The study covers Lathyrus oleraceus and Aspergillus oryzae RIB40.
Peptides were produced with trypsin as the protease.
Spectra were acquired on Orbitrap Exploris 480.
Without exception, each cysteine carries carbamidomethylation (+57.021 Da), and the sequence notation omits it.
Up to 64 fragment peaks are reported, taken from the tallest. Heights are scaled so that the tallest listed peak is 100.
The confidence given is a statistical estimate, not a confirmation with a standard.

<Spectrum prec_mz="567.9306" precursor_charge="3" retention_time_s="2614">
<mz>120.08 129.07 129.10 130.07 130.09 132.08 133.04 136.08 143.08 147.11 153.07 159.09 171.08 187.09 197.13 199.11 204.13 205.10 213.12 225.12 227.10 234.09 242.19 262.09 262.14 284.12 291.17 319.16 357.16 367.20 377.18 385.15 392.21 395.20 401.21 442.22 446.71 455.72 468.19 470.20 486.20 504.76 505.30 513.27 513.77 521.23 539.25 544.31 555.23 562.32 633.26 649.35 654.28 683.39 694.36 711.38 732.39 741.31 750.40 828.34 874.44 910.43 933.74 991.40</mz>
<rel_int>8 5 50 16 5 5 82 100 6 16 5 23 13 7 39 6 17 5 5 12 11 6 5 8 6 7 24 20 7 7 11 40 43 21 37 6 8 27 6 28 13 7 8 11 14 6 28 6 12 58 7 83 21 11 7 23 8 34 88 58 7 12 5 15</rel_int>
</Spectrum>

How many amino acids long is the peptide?
Length: 15 residues.

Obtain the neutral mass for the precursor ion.
Neutral mass = 3 × (m/z − 1.00728) = 1700.770 Da.

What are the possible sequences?
KLPEGWYSSDGYGDK - 0.99

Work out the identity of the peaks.
y1-H2O	129.10
y1-NH3	130.09
imm(Y)	136.08
y1	147.11
imm(W)	159.09
b2	242.19
y2	262.14
int. PEG	284.12
y3	319.16
y5	539.25
int. PEGWY	633.26
y6	654.28
a6	683.39
b6-NH3	694.36
b6	711.38
y7	741.31
y8	828.34
b7	874.44
y9	991.40

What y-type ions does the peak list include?
y1, y2, y3, y5, y6, y7, y8 and y9.